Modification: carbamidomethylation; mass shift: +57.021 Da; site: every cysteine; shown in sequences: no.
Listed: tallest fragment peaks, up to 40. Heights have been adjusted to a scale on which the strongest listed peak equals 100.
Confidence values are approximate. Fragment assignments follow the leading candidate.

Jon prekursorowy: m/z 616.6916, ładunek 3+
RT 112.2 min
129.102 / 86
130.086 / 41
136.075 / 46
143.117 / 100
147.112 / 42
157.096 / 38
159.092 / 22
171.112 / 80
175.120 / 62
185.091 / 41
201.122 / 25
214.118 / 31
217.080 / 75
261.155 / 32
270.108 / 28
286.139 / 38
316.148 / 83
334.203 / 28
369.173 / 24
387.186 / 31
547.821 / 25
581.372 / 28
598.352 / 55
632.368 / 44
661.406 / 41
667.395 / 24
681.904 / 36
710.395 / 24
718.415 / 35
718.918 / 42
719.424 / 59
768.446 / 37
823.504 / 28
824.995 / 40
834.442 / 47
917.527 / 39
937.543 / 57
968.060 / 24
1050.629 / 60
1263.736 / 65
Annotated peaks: 147.112 = y1 +K; 581.372 = y5; 823.504 = y7 +EL; 937.543 = y8 +N; 1050.629 = y9 +L; 1263.736 = y12 +GGV; 632.368 = y12^2; 681.904 = y13^2 +V; 171.112 = b2 +VA; 387.186 = b4 +SE; 129.102 = y1-H2O; 130.086 = y1-NH3; 369.173 = b4-H2O; 143.117 = a2; 214.118 = internal-VGG; 316.148 = internal-SEV
Leading candidate: VASEVVGGVLNELHLAIK - 99%
Precursor error: +0.7 ppm
Bonds covered: 9 of 17
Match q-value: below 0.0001
Precursor neutral mass: 1847.053 Da
Order not fixed by the main ion series: V1-A2, S3-E4, G7-V9, E12-L13, H14-I17

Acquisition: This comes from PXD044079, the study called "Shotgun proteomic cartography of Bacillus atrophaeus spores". The sample was sourced from Bacillus atrophaeus ATCC 9372. The sample: strain: ATCC 9372; material: spores; extract: SDS-PAGE single band, trypsin digest. Proteins were subjected to digestion with trypsin. The mass spectrometer was Q Exactive HF.